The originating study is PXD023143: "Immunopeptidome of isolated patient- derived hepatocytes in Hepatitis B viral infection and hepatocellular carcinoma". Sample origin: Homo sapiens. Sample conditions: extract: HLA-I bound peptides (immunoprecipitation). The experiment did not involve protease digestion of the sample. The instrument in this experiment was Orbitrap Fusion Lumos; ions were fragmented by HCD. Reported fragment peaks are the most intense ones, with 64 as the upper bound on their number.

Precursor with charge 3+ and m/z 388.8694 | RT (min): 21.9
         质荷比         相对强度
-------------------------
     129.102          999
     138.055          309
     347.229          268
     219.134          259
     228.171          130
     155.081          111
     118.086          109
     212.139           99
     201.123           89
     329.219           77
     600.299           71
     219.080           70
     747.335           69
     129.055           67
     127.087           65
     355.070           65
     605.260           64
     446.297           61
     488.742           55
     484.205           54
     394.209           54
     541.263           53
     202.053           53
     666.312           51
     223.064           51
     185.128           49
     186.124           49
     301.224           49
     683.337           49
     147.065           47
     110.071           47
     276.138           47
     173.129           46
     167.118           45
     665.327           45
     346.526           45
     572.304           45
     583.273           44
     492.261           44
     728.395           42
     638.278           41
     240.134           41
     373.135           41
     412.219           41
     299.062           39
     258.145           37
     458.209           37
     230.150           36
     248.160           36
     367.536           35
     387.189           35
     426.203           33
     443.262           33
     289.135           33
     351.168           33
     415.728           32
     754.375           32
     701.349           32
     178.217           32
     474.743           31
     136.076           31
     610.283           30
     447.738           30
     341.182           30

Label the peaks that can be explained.
y1 +V 118.086 | y2 +T 219.134 | y3 +K 347.229 | y4 +V 446.297 | b2 +AM[Oxidation] 219.080 | b5 +KEE 605.260 | y2-H2O 201.123 | y3-H2O 329.219 | b2-CH4SO 155.081 | b4-CH4SO 412.219 | b4-H2O 458.209 | b5-CH4SO 541.263 | b7-CH4SO 754.375 | precursor-CH4SO+++ 367.536 | EEN internal 373.135 | KEE internal 387.189 | NVKT internal 443.262

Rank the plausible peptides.
#1 AM[Oxidation]KEENVKTV: 0.99

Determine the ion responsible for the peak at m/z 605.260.
Peak m/z 605.260 -> b5: the first 5 residues (AMKEE), charge 1+.

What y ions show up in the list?
y1, y2, y3 and y4.